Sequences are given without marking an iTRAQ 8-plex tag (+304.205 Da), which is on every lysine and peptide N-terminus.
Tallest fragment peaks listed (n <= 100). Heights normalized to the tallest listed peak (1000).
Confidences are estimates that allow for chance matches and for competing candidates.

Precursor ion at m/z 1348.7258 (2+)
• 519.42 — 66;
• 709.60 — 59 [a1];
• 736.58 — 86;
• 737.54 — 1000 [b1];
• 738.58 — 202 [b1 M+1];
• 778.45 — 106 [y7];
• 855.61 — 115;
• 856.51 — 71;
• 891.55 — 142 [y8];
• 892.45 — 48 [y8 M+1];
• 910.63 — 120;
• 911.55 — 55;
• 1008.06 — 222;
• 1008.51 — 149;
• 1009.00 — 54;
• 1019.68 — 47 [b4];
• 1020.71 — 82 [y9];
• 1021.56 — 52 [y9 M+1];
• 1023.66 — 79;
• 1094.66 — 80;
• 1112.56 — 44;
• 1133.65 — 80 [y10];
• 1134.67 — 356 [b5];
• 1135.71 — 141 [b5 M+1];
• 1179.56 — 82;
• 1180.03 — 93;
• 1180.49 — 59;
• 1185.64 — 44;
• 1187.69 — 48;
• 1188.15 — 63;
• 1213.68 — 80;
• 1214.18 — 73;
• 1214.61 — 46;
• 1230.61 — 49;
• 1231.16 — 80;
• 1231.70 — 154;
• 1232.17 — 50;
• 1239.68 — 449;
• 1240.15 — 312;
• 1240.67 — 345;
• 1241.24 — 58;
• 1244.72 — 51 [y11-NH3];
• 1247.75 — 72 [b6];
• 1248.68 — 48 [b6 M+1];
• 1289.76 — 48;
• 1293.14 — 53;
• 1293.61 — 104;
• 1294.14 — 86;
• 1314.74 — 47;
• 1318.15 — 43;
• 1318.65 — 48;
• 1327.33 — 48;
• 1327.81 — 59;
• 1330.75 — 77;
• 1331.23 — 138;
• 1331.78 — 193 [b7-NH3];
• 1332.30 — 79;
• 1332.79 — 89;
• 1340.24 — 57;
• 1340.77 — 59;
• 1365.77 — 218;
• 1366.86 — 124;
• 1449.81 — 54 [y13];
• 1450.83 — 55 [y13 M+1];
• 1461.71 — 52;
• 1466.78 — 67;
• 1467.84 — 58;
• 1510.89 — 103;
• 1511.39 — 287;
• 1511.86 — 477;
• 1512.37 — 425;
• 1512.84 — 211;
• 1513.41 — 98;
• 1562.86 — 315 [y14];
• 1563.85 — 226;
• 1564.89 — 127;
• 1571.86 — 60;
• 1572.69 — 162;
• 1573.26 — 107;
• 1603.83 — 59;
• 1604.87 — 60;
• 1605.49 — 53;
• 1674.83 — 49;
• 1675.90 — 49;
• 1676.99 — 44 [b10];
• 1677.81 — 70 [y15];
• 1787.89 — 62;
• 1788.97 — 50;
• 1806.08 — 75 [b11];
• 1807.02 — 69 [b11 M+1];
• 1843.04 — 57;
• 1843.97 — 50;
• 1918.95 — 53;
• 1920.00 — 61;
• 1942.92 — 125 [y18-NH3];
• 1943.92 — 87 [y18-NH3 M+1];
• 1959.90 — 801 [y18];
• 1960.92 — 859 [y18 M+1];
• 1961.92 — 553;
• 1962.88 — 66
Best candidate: KPANDITSQLEINFGDLGR (prob. 0.90)
Molecular formula: C104[13C]14H194N32[15N]2O37 | Matched intensity: 39% | Bond coverage: 8 of 18 | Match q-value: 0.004 | Source protein: SERPINE1 mRNA-binding protein 1 (Serbp1, Q6AXS5) | Species: Rattus norvegicus | Measured neutral mass: 2695.437 Da | Order not fixed by the main ion series: P2-N4, T7-Q9, N13-R19

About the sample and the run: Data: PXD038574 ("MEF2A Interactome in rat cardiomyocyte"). Biological source: Rattus norvegicus. Experimental condition: strain: Sprague Dawley; material: primary neonatal cardiomyocytes; treatment: anti-Flag immunoprecipitation; medium: DMEM/F12 with 10% fetal bovine serum; mixed conditions: 3 Flag-MEF2A transfected and 3 non-transfected control IPs. Digestion was done with trypsin. Fragmentation: CID; instrument: Orbitrap Fusion. Fragment m/z values are accurate only to about 0.5.